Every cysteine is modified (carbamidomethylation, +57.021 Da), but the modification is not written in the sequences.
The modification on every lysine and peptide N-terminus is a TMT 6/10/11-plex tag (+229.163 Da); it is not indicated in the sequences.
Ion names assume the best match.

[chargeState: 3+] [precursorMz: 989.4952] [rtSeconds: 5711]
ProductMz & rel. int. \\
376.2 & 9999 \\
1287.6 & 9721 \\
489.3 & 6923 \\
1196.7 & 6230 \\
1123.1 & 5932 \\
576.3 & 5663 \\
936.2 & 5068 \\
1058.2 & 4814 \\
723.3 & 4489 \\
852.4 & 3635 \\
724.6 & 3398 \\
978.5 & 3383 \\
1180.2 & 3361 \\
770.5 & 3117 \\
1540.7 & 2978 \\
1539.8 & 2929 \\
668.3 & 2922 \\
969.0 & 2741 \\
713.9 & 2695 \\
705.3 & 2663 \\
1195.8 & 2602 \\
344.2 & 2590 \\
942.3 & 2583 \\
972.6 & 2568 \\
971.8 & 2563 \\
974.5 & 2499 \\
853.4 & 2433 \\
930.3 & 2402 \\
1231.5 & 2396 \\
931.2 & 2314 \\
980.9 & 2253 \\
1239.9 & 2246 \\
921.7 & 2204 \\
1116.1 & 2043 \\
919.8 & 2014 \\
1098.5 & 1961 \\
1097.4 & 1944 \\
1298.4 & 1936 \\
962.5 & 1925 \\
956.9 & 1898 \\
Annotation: y1 376.2 | y2 489.3 | y3 576.3 | y4 723.3 | y5 852.4 | b1 344.2 | b4 668.3 | b8 1097.4 | b11++ 713.9 | b12 1539.8 | b12++ 770.5 | b15++ 936.2 | b17++ 1058.2 | b19++ 1195.8 | b20++ 1239.9 | y5 13C 853.4
Proposed peptides:
- NPNLGEDQAEEISDELMEFSLK	90%
Modified residues: only the fixed ones
Formula: C122[13C]8H206N28[15N]2O46S
Intensity explained: 46%
Cleavages seen: 11 of 21
Protein: M-phase inducer phosphatase 3 (CDC25C, P30307)
Taxon: Homo sapiens
Precursor neutral mass: 2965.464 Da
Residues whose order the peaks leave open: P2-L4, G5-Q8, A9-E11, S13-E15, L16-M17

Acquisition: Sample from Homo sapiens. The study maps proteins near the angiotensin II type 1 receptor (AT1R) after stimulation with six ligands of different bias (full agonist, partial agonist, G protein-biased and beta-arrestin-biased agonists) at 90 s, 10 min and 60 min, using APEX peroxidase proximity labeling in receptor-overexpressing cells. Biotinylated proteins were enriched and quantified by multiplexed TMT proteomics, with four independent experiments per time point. Enzymatic digestion was performed using trypsin. Fragmented using CID. Fragment masses are of low resolution, good to about 0.5 m/z.